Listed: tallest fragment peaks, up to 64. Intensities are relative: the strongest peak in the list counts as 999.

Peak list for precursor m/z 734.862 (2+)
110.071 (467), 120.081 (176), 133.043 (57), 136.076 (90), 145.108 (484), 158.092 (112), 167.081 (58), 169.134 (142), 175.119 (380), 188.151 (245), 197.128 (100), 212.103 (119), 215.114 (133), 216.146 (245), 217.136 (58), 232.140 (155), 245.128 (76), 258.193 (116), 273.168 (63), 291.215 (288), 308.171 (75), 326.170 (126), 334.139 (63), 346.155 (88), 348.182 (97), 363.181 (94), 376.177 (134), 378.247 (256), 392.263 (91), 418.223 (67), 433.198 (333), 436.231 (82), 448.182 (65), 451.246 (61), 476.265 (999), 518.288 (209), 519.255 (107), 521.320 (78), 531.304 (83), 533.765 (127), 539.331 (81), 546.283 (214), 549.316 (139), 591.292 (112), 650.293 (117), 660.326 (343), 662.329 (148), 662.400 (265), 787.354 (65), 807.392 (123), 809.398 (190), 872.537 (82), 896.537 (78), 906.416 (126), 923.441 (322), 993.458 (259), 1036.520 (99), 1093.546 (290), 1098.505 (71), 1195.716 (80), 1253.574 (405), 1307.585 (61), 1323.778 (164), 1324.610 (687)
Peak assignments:
| m/z | ion |
|---|---|
| 175.119 | y1 +R |
| 232.140 | y2 +G |
| 363.181 | y3 +M |
| 476.265 | y4 +L |
| 591.292 | y5 +D |
| 662.329 | y6 +A |
| 809.398 | y7 +F |
| 923.441 | y8 +N |
| 1036.520 | y9 +L |
| 1093.546 | y10 +G |
| 1253.574 | y11 +C(cam) |
| 216.146 | b1 +(itraq4)-A |
| 376.177 | b2 +C(cam) |
| 433.198 | b3 +G |
| 546.283 | b4 +L |
| 660.326 | b5 +N |
| 807.392 | b6 +F |
| 993.458 | b8 +AD |
| 158.092 | y1-NH3 |
| 215.114 | y2-NH3 |
| 346.155 | y3-NH3 |
| 906.416 | y8-NH3 |
| 188.151 | a1 |
| 348.182 | a2 |
| 518.288 | a4 |
| 334.139 | internal FAD |
| 448.182 | internal NFAD |
| 120.081 | Imm-F |
| 133.043 | Imm-C(cam) |
| 145.108 | tag ion |
Best match: (itraq4)-AC(cam)GLNFADLMGR
P(correct): 99%
Modifications: an iTRAQ 4-plex tag on the N-terminus and carbamidomethylation on C2
Formula: C59[13C]3H101N18[15N]O18S2
Matched intensity: 59%
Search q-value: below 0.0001
Source protein: Synaptic vesicle membrane protein VAT-1 homolog (Vat1, Q62465)
Order not shown by the fragments: none

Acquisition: Source species: Mus musculus. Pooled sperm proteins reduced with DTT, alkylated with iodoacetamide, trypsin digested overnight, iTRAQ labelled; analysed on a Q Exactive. Experimental condition: material: sperm; itraq mix: Cmtm4 knockout and wild type. Digestion of the proteins employed trypsin. Tandem mass spectra were obtained on Q Exactive.